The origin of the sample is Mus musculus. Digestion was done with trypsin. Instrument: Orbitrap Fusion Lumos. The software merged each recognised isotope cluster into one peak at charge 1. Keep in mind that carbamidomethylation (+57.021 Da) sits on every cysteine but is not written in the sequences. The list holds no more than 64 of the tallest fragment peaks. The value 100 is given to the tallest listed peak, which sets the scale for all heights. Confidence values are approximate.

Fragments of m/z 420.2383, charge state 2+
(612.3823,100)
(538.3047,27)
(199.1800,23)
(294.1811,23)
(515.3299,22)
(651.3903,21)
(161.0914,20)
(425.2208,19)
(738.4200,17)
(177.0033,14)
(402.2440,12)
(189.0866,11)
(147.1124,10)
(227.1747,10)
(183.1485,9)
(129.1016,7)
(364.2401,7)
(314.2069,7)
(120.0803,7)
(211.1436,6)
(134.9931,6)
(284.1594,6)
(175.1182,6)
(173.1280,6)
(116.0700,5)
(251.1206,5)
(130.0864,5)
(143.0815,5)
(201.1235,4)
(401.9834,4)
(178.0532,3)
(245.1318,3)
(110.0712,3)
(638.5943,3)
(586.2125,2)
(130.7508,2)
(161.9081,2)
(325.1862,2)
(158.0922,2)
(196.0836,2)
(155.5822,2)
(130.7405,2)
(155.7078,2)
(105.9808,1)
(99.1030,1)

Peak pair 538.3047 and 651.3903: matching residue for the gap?
Subtraction gives 113.0856, which matches the residue mass of leucine or isoleucine (L/I) (113.0841).

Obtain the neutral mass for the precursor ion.
838.462 Da, where the mass equals 2 times (m/z − 1.00728).

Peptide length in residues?
The peptide is 7 residues long.

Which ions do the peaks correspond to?
147.11  y1 +K
294.18  y2 +F
425.22  y3 +M
538.30  y4 +L
651.39  y5 +I
738.42  y6 +S
189.09  b2 +TS
129.10  y1-18
130.09  y1-17
284.16  b3-18
161.09  a2
314.21  internal SIL
120.08  Imm-F

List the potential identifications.
#1 TSILMFK, 0.99

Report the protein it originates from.
Serine/threonine-protein kinase RIO1 (Riok1, Q922Q2), residues 211 to 217.